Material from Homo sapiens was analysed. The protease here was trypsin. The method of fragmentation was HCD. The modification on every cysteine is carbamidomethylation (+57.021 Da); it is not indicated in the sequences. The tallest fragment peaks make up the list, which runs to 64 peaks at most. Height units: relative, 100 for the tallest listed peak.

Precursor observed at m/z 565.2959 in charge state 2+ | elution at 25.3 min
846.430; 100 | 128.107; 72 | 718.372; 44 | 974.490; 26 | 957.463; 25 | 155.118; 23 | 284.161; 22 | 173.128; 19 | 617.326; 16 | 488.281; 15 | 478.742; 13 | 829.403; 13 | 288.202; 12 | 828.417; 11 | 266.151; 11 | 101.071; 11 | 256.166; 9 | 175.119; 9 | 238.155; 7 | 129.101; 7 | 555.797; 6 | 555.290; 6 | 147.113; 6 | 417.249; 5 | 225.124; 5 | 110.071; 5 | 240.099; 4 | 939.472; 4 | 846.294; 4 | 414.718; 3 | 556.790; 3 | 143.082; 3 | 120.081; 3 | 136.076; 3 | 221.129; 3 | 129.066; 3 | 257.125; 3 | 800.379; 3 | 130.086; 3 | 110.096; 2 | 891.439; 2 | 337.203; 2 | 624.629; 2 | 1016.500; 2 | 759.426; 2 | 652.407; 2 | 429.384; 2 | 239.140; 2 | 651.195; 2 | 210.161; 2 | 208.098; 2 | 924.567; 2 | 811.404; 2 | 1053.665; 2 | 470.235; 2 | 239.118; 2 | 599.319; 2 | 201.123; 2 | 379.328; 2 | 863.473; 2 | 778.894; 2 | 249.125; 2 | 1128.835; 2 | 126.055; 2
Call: (ac)-LQQTEAELR 99%
Modified residues: acetylation on the N-terminus
Calculated monoisotopic mass: 1128.5775 Da
Mass error: -0.2 ppm
Intensity explained: 72%
From protein: Valine--tRNA ligase (VARS1, P26640)
Residues: 1243-1251
Species: Homo sapiens
Precursor neutral mass: 1128.577 Da
Labelled peaks:
mz,ion
101.07,imm Q
128.11,a1
175.12,y1
256.17,a2
257.13,internal QQ
266.15,b2-H2O
284.16,b2
288.20,y2
414.72,y7-H2O²⁺
417.25,y3
478.74,y8-H2O²⁺
488.28,y4
599.32,y5-H2O
617.33,y5
718.37,y6
828.42,y7-H2O
829.40,y7-NH3
846.43,y7
957.46,y8-NH3
974.49,y8